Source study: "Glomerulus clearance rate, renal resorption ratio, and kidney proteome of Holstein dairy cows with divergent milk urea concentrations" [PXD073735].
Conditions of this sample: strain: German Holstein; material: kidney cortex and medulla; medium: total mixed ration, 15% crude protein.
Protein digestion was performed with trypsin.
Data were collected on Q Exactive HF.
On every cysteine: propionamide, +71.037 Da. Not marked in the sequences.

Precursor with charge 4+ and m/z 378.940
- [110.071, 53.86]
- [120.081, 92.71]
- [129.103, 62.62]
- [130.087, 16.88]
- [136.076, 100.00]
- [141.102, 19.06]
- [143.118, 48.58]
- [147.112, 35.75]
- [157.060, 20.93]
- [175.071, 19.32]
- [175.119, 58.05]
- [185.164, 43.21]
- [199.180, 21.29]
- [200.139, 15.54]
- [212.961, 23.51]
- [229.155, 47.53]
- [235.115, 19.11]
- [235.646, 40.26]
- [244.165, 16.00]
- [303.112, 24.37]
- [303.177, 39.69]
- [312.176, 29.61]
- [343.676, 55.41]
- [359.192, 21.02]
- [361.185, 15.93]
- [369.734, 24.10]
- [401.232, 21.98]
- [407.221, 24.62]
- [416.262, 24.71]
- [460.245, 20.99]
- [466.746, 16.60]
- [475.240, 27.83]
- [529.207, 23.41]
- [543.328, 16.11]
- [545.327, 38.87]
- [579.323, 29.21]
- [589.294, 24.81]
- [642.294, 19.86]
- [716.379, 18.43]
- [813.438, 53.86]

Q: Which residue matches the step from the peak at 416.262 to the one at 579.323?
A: The gap is 163.061, which matches tyrosine (Y), residue mass 163.063.

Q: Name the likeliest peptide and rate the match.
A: VSDFNHPHYLAGR 99%

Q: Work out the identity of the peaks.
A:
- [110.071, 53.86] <immonium H>
- [120.081, 92.71] <immonium F>
- [129.103, 62.62] <?>
- [130.087, 16.88] <?>
- [136.076, 100.00] <immonium Y>
- [141.102, 19.06] <?>
- [143.118, 48.58] <?>
- [147.112, 35.75] <?>
- [157.060, 20.93] <?>
- [175.071, 19.32] <?>
- [175.119, 58.05] <y1>
- [185.164, 43.21] <?>
- [199.180, 21.29] <?>
- [200.139, 15.54] <?>
- [212.961, 23.51] <?>
- [229.155, 47.53] <?>
- [235.115, 19.11] <?>
- [235.646, 40.26] <?>
- [244.165, 16.00] <?>
- [303.112, 24.37] <?>
- [303.177, 39.69] <y3>
- [312.176, 29.61] <?>
- [343.676, 55.41] <?>
- [359.192, 21.02] <?>
- [361.185, 15.93] <?>
- [369.734, 24.10] <?>
- [401.232, 21.98] <?>
- [407.221, 24.62] <y7++>
- [416.262, 24.71] <y4>
- [460.245, 20.99] <?>
- [466.746, 16.60] <?>
- [475.240, 27.83] <?>
- [529.207, 23.41] <?>
- [543.328, 16.11] <?>
- [545.327, 38.87] <?>
- [579.323, 29.21] <y5>
- [589.294, 24.81] <?>
- [642.294, 19.86] <?>
- [716.379, 18.43] <y6>
- [813.438, 53.86] <y7>

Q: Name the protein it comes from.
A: Cytosolic non-specific dipeptidase (CNDP2, Q3ZC84), residues 386 to 398.